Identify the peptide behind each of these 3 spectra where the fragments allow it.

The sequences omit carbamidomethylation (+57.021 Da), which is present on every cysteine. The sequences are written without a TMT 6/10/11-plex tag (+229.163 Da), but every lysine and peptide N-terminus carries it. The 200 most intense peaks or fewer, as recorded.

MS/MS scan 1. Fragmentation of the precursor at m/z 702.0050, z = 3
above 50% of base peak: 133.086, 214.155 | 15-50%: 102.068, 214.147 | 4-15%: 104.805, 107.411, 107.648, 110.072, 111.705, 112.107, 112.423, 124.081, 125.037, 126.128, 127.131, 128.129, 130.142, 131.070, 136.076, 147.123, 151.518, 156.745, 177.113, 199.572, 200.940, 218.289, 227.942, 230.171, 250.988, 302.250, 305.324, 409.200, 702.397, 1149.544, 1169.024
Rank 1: CDIDVSTEAM(ox)YAATRR
ID confidence: tentative
Annotation:
126.128 tag reporter
127.131 tag reporter
128.129 tag reporter
130.142 tag reporter
136.076 imm. Y
230.171 whole tag
1149.544 b8

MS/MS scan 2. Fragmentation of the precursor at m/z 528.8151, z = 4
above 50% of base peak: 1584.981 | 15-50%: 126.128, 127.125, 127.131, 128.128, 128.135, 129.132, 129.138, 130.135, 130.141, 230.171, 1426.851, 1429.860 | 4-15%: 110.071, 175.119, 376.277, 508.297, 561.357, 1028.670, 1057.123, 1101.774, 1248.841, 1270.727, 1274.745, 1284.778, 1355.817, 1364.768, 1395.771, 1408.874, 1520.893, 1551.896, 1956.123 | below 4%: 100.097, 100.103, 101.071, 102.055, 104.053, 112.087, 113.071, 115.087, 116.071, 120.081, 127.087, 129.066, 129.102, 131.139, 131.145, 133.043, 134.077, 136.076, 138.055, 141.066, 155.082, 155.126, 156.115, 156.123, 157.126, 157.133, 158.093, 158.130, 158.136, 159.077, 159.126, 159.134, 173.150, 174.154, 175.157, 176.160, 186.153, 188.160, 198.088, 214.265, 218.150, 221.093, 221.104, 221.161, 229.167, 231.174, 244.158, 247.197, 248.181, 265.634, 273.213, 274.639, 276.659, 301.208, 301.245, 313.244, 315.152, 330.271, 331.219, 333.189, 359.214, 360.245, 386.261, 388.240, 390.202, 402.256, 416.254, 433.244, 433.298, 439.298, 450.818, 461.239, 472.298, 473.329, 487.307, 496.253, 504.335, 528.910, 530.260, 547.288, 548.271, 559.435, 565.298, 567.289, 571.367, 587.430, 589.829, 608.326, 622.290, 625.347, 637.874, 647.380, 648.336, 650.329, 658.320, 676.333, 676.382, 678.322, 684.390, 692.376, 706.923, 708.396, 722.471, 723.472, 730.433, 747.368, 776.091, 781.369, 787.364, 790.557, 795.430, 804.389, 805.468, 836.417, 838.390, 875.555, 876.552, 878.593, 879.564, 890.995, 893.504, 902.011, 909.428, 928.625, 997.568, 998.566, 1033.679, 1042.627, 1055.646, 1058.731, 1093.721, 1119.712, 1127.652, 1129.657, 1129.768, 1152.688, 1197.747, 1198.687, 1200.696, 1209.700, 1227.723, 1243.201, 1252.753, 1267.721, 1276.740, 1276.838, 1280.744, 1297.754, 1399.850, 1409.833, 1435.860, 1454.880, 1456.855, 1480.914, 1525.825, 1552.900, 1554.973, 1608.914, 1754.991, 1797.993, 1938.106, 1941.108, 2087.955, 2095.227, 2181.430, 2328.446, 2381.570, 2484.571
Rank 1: no reliable match

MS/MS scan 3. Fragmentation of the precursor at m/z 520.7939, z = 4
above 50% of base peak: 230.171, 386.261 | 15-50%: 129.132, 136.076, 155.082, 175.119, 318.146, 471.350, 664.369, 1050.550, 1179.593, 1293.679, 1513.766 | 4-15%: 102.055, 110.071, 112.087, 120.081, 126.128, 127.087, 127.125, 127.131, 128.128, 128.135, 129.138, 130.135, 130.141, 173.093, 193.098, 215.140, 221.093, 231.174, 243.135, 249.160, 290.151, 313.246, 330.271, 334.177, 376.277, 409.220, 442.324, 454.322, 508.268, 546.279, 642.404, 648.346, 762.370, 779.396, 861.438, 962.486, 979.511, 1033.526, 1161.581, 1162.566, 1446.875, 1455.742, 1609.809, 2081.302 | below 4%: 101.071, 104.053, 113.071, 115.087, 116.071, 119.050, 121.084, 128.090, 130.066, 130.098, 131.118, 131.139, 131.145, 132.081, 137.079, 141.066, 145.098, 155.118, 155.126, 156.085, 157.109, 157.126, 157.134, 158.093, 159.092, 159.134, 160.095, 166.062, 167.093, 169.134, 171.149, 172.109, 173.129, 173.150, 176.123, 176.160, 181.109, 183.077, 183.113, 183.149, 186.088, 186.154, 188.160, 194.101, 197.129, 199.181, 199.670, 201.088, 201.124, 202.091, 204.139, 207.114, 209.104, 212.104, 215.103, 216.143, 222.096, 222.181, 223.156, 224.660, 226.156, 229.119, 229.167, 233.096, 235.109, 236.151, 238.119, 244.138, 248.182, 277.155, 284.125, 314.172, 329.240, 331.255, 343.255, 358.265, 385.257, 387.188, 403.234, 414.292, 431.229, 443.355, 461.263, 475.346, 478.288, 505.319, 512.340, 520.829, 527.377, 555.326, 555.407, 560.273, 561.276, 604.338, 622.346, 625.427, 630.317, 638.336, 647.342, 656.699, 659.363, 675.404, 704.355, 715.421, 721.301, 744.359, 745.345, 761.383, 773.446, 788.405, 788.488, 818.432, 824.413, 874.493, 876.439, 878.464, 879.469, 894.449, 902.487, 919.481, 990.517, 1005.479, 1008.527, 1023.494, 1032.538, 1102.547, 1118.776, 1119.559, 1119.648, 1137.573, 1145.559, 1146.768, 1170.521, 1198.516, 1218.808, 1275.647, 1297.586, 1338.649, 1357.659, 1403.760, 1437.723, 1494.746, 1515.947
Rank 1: unknown

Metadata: organism=Homo sapiens. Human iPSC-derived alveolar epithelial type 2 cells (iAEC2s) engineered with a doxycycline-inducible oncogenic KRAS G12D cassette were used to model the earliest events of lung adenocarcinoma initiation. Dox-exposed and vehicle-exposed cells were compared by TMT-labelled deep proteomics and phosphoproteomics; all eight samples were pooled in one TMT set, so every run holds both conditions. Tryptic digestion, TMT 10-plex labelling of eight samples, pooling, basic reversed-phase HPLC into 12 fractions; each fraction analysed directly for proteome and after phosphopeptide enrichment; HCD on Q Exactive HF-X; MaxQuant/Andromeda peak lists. Enzymatic digestion was performed using trypsin. The instrument in this experiment was Q Exactive HF-X. The software merged each recognised isotope cluster into one peak at charge 1.